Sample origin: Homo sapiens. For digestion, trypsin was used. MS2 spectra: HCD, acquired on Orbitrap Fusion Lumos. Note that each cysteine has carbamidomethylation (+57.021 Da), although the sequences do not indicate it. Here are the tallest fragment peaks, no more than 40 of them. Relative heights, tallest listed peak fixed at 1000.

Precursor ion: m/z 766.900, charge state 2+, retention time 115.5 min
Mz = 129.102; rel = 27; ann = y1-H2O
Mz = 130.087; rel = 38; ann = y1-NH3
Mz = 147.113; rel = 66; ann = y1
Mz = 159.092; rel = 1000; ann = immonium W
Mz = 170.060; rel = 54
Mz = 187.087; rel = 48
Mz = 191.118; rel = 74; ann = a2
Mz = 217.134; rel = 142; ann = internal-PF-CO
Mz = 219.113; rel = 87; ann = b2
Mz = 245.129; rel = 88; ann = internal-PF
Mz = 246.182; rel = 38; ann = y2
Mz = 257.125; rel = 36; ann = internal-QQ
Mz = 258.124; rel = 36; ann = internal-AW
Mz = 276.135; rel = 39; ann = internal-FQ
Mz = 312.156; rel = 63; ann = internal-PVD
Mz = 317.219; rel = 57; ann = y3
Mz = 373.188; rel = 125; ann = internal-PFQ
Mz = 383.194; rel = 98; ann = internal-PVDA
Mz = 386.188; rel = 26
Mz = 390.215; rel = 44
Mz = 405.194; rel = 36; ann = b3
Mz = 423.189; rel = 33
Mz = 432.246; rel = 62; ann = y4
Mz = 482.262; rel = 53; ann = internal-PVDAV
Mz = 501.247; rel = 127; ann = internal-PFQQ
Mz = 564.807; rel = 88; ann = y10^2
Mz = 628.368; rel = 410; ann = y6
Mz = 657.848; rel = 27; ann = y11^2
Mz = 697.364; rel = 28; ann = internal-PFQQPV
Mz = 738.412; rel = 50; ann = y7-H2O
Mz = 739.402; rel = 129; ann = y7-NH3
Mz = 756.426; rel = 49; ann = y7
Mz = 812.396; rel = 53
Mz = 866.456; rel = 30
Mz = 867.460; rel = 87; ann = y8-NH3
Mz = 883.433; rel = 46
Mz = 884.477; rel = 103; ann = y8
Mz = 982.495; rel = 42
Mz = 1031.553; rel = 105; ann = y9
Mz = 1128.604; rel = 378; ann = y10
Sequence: FAWPFQQPVDAVK
Reliability: 99%
Mods: none | Calculated monoisotopic mass: 1531.7823 Da | Matched intensity: 91% | Cleavages seen: 10 of 12 | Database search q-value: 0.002 | Observed mass: 1531.785 Da | Order not shown by the fragments: F1-A2, P8-V9